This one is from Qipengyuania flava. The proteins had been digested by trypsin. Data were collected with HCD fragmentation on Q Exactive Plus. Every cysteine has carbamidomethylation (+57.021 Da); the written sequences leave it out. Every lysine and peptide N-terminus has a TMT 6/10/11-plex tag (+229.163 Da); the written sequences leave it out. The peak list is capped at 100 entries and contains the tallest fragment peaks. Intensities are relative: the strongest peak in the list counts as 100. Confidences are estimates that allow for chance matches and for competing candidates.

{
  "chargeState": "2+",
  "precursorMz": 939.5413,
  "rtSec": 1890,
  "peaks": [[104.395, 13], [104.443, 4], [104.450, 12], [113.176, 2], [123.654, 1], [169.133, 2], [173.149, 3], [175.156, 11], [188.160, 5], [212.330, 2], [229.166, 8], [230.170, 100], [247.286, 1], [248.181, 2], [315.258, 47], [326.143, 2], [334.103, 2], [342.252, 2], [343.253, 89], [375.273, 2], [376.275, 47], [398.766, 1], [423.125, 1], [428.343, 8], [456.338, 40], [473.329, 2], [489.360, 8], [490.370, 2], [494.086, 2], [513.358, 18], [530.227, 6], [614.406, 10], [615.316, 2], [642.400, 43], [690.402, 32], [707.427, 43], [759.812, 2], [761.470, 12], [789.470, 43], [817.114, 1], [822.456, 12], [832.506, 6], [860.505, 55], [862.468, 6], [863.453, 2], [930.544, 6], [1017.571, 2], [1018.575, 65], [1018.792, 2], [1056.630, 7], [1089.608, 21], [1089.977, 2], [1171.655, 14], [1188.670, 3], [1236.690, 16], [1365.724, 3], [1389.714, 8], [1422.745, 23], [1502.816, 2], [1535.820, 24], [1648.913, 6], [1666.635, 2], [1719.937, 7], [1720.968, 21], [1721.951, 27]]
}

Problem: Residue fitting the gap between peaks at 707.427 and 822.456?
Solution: The gap equals 115.029 and corresponds to aspartate (D), which has a residue mass of 115.027.

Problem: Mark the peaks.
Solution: 376.275 = y(1) +K | 489.360 = y(2) +I | 707.427 = y(3) +W[+31.9898] | 822.456 = y(4) +D | 1018.575 = y(6) +PV | 1089.608 = y(7) +A | 1236.690 = y(8) +F | 1365.724 = y(9) +E | 1422.745 = y(10) +G | 1535.820 = y(11) +I | 343.253 = b(1) +I | 456.338 = b(2) +I | 513.358 = b(3) +G | 642.400 = b(4) +E | 789.470 = b(5) +F | 860.505 = b(6) +A | 1056.630 = b(8) +PV | 1171.655 = b(9) +D | 1389.714 = b(10) +W[+31.9898] | 1502.816 = b(11) +I | 690.402 = y(3)-NH3 | 315.258 = a(1) | 428.343 = a(2) | 614.406 = a(4) | 761.470 = a(5) | 832.506 = a(6) | 930.544 = parent-H2O²⁺ | 334.103 = internal DW[+31.9898] | 530.227 = internal PVDW[+31.9898] | 230.170 = intact tag

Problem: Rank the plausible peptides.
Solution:
* IIGEFAPVDW[+31.9898]IK 90%

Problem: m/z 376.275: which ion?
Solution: At m/z 376.275 the ion is y(1), which denotes the last residue (K), charge 1+.

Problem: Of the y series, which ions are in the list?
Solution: y1, y2, y3, y4, y6, y7, y8, y9, y10 and y11.